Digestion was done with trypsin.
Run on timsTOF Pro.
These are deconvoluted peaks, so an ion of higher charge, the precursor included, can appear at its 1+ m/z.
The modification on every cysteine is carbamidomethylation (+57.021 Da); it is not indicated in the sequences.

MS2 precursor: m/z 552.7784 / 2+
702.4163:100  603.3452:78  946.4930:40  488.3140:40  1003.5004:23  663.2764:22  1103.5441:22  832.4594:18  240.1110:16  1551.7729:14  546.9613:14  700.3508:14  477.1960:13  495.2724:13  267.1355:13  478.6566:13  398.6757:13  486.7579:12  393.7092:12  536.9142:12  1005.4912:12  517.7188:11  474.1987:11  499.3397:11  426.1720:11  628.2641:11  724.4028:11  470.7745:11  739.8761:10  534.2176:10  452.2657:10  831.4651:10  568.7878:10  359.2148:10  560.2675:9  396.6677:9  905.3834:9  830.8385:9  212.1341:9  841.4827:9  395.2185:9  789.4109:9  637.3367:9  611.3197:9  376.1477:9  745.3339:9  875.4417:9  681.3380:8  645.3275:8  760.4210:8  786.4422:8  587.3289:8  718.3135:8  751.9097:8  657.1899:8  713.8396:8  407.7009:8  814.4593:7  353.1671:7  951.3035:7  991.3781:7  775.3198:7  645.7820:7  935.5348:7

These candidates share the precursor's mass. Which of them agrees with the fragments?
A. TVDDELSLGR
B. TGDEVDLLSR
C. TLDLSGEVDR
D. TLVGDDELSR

B
Matched fragment ions of the b and y series: 2 for A, 6 for B, 1 for C and 1 for D.

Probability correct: 99%
Fragment matches: {"y4": 488.3140, "y5": 603.3452, "y6": 702.4163, "y7": 831.4651, "y8": 946.4930, "y9": 1003.5004}